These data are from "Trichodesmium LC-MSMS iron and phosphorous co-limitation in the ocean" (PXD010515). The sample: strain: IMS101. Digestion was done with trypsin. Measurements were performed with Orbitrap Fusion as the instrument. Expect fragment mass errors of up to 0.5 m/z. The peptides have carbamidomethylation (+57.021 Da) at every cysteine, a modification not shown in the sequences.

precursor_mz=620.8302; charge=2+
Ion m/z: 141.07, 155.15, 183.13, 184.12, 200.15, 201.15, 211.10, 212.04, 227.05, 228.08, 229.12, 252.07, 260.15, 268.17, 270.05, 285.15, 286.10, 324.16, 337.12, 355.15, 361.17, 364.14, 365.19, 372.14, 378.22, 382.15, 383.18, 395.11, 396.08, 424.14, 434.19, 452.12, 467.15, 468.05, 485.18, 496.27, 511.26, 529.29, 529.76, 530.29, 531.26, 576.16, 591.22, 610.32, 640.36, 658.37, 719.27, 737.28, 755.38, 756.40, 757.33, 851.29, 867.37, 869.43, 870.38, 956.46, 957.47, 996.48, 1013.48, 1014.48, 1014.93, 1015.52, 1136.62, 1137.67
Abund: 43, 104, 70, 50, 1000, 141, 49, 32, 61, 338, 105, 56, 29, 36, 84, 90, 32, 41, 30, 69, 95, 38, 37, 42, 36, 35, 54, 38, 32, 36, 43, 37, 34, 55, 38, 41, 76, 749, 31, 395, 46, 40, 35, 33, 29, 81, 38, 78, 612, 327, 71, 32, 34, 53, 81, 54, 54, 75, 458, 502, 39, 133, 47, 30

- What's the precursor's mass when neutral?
  Subtract 1.00728 from the m/z and multiply the result by 2: 1239.646 Da.

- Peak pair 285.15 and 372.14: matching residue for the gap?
  The observed gap, 86.99, agrees with the residue mass of serine (S), 87.03.

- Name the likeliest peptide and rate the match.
  NIGSNPEPATLK (confidence 99%)

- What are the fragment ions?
  200.15 a_2; 211.10 b_2-NH3; 228.08 b_2; 260.15 y_2; 268.17 b_3-NH3; 285.15 b_3; 355.15 b_4-NH3; 361.17 y_3; 372.14 b_4; 378.22 y_7 2+; 511.26 y_5-H2O; 529.29 y_5; 640.36 y_6-H2O; 658.37 y_6; 737.28 y_7-H2O; 755.38 y_7; 756.40 y_7 M+1; 869.43 y_8; 956.46 y_9; 996.48 y_10-NH3; 1013.48 y_10

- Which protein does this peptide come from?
  Photosystem I reaction center subunit II (Tery_3791, Q10Y37), residues 122 to 133.